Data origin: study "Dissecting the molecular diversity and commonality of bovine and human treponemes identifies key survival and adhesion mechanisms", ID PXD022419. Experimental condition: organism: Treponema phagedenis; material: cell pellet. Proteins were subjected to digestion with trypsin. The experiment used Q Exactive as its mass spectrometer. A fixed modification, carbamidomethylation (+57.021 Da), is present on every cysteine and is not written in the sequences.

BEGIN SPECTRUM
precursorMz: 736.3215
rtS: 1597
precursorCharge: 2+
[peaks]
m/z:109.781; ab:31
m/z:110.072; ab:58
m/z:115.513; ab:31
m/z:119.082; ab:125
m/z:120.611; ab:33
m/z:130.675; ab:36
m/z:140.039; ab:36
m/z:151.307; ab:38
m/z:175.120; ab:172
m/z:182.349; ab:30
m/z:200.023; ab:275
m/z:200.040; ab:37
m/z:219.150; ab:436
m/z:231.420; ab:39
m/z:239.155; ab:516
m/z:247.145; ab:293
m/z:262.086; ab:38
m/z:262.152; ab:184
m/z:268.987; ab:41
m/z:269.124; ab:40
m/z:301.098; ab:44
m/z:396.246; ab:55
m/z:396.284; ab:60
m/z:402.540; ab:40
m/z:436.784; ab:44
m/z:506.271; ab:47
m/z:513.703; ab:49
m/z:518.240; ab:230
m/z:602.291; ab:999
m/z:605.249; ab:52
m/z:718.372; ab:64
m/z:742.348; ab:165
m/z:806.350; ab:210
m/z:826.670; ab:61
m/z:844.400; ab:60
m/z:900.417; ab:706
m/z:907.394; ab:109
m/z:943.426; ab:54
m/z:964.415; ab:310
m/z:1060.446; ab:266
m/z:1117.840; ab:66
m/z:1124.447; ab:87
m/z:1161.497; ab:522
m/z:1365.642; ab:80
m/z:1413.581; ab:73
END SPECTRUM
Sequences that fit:
  VFTCGTGM[+15.9949]PNESR (prob. 0.99)
Modifications: oxidation on M8
Chemical formula: C59H94N18O22S2
Theoretical neutral mass: 1470.6231 Da
Precursor mass error: +3.6 ppm
Bond coverage: 8 of 12
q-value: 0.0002
From protein: Periplasmic binding protein domain-containing protein (TPHV1_210032, A0A0B7GT29)
Stretches of unproven order: V1-F2, G7-M8, P9-E11
Explained peaks:
- 175.120: y1
- 219.150: a2
- 247.145: b2
- 262.086: TC internal
- 262.152: y2
- 602.291: y5
- 742.348: y7-CH4SO
- 806.350: y7
- 900.417: y9-CH4SO
- 907.394: y8
- 964.415: y9
- 1060.446: y10-CH4SO
- 1124.447: y10
- 1161.497: y11-CH4SO